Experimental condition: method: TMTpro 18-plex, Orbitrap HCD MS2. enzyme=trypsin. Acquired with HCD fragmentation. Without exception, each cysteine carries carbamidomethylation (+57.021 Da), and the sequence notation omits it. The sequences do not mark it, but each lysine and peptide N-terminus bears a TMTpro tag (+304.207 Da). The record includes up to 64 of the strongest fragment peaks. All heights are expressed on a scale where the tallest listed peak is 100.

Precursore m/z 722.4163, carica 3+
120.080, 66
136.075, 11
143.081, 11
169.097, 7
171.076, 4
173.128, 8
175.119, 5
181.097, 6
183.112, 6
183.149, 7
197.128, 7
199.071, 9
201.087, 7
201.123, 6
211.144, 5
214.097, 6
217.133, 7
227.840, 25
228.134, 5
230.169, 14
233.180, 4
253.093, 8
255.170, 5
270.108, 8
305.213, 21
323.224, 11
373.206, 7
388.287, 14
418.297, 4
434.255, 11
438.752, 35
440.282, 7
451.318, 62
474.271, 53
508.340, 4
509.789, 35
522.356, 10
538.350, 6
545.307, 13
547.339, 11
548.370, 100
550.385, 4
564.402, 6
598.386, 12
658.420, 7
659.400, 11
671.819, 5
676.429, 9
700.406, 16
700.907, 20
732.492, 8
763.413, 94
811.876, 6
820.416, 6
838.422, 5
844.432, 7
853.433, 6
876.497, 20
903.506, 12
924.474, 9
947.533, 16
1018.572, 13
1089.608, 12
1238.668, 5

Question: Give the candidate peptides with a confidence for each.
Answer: EITDIAAAAESLQPK
ID confidence: 0.99
Other possibilities: nothing close

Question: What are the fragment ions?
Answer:
- 451.32: y1 +K
- 548.37: y2 +P
- 676.43: y3 +Q
- 434.26: b1 +E
- 547.34: b2 +I
- 763.41: b4 +TD
- 876.50: b5 +I
- 947.53: b6 +A
- 1018.57: b7 +A
- 1089.61: b8 +A
- 658.42: y3-H2O
- 659.40: y3-NH3
- 305.21: intact tag

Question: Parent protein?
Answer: Helicase SRCAP (SRCAP, Q6ZRS2), residues 583 to 597.

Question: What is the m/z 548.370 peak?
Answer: It is y2 at m/z 548.370: the last 2 residues (PK), charge 1+.

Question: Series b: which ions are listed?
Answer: b1, b2, b4, b5, b6, b7 and b8.

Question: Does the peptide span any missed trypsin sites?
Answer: There are none.